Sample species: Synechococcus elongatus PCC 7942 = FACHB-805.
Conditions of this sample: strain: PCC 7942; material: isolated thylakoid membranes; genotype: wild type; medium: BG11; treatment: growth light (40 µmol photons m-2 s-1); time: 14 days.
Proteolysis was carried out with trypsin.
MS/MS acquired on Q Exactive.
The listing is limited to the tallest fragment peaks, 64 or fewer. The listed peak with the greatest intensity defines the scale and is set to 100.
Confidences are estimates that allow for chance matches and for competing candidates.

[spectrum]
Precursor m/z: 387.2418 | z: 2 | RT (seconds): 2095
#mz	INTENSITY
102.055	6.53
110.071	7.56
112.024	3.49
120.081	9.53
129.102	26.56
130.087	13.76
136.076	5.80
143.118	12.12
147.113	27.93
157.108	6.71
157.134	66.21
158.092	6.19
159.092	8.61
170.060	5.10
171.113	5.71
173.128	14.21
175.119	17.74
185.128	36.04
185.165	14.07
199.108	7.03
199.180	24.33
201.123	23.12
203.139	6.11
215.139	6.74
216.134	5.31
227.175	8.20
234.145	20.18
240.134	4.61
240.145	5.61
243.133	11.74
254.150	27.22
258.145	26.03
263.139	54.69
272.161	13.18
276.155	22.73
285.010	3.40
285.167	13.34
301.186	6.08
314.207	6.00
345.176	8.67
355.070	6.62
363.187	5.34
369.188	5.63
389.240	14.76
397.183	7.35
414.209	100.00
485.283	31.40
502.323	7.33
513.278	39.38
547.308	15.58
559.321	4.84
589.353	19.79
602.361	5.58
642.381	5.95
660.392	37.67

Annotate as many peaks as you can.
102.055 [immonium E], 129.102 [y(1)-H2O], 130.087 [y(1)-NH3], 147.113 [y(1)], 199.180 [a(2)], 216.134 [y(2)-H2O], 227.175 [b(2)], 234.145 [y(2)], 345.176 [y(3)-H2O], 363.187 [y(3)], 547.308 [y(5)], 642.381 [y(6)-H2O], 660.392 [y(6)]

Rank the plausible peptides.
LLALESK
How sure: almost certain

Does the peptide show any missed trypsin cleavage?
No.

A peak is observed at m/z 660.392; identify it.
The signal at m/z 660.392 corresponds to y(6), namely the last 6 residues (LALESK), charge 1+.

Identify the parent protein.
Aminopeptidase N (Synpcc7942_1136, Q31P53), residues 858 to 864; the same sequence is also encoded elsewhere (other genes: 1).